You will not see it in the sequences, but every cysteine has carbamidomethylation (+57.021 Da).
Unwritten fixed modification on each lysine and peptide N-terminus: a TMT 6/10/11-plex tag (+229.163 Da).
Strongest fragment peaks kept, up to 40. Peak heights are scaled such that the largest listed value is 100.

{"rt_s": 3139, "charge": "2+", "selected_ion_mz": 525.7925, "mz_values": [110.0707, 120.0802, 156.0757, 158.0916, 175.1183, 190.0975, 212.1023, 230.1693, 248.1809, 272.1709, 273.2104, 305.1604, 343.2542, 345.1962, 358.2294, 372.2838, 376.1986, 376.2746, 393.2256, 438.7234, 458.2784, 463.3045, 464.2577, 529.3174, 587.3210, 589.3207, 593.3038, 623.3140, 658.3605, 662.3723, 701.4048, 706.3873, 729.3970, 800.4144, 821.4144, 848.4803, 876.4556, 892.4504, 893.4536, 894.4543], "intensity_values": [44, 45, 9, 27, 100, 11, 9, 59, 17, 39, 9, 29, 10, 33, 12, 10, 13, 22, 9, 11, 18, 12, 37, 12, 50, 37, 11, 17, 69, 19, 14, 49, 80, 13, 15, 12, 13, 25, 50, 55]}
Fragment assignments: 120.0802 -> imm(F), 158.0916 -> y1-NH3, 175.1183 -> y1, 230.1693 -> cleaved tag, 305.1604 -> y2-NH3, 345.1962 -> b1, 376.1986 -> y3-NH3, 393.2256 -> y3, 458.2784 -> b2, 464.2577 -> y4, 587.3210 -> b3, 593.3038 -> y5, 658.3605 -> b4, 701.4048 -> a5, 706.3873 -> y6, 729.3970 -> b5, 876.4556 -> b6
Assignment: DLEAAFR - 0.99
Mass error: -0.4 ppm; Protein match: Histone-lysine N-methyltransferase KMT5C (Kmt5c, Q6Q783); Residues: 60-66; Precursor neutral mass: 1049.570 Da

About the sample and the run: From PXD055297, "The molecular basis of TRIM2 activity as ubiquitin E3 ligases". Species listed for the study: Homo sapiens and Mus musculus. Conditions of this sample: method: TMT isobaric labelling, high pH reversed-phase fractionation, nanoLC-MS/MS DDA; fraction: fraction 10. The digest was prepared with trypsin. Fragmented using HCD.